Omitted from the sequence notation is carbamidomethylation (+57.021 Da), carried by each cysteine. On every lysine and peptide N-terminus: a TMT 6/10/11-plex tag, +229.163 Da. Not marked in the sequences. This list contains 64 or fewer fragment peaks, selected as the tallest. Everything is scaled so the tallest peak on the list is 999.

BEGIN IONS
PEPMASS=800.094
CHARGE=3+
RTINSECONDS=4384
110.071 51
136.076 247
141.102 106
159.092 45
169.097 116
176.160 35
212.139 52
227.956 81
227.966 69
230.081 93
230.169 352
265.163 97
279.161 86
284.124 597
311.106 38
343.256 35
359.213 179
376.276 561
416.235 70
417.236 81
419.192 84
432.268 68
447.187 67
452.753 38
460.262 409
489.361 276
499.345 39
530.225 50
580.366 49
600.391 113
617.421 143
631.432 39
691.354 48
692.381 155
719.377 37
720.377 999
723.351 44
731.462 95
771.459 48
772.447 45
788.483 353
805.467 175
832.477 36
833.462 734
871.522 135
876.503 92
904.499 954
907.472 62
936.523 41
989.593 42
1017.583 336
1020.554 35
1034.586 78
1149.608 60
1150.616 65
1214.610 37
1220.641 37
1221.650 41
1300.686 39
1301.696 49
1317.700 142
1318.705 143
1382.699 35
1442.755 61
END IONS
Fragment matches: 376.276 = y1, 489.361 = y2, 617.421 = y3, 731.462 = y4, 788.483 = y5, 691.354 = y10^2, 359.213 = b1, 460.262 = b2, 720.377 = b4, 833.462 = b5, 904.499 = b6, 1017.583 = b7, 600.391 = y3-NH3, 771.459 = y5-NH3, 871.522 = y6-CH4SO, 1034.586 = y7-CH4SO, 1149.608 = y8-CH4SO, 1220.641 = y9-CH4SO, 1317.700 = y10-CH4SO, 432.268 = a2, 692.381 = a4, 805.467 = a5, 876.503 = a6, 989.593 = a7, 141.102 = int. PA-CO, 169.097 = int. PA, 284.124 = int. PAD, 311.106 = int. YM[+15.9949], 447.187 = int. PADY, 136.076 = imm(Y), 230.169 = tag ion, 1150.616 = y8-CH4SO+i, 1221.650 = y9-CH4SO+i, 1318.705 = y10-CH4SO+i
Hits: {"ETPYLALPADYM[+15.9949]GNQLK": "high"}
PTMs: oxidation on M12
Calculated mass: 2397.2656 Da
Bond coverage: 11 of 16
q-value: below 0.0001
Protein: Terribly reduced optic lobes, isoform BD (trol, A0ACD4DAU3)
Protein positions: 1745-1761

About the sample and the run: Organism(s): Drosophila melanogaster. Cleaved with trypsin. Spectra were acquired by HCD fragmentation; the instrument was Orbitrap Fusion.